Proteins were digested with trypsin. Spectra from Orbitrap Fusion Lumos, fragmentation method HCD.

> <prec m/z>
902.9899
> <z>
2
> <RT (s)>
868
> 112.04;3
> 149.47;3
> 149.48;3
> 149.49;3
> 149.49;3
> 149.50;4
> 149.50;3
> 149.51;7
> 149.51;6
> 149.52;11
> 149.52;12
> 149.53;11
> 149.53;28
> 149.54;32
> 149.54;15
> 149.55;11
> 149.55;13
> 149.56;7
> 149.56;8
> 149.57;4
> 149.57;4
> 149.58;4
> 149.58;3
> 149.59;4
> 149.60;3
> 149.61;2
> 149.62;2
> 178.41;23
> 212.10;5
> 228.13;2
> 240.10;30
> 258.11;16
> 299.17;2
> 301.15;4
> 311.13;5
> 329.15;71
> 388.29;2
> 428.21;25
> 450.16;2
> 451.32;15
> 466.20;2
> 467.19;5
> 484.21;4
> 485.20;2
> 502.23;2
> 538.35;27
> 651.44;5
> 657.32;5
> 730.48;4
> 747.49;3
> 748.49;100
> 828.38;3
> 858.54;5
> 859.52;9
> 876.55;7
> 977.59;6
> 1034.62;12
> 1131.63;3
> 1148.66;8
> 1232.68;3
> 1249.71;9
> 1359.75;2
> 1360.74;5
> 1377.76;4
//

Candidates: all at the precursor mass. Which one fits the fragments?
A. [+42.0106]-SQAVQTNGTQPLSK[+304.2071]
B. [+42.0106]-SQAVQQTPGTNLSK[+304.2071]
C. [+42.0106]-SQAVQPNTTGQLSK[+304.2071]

A ([+42.0106]-SQAVQTNGTQPLSK[+304.2071]). Matched b and y ions: 15 for A, 8 for B and 8 for C.

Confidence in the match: 99%
Fragment annotation:
451.32	y1 +K[+304.2071]
538.35	y2 +S
651.44	y3 +L
748.49	y4 +P
876.55	y5 +Q
977.59	y6 +T
1034.62	y7 +G
1148.66	y8 +N
1249.71	y9 +T
1377.76	y10 +Q
258.11	b2 +[+42.0106]-SQ
329.15	b3 +A
428.21	b4 +V
657.32	b6 +QT
828.38	b8 +NG
730.48	y4-H2O
858.54	y5-H2O
859.52	y5-NH3
1131.63	y8-NH3
1232.68	y9-NH3
1359.75	y10-H2O
1360.74	y10-NH3
240.10	b2-H2O
311.13	b3-H2O
301.15	a3
228.13	internal-VQ
299.17	internal-QAV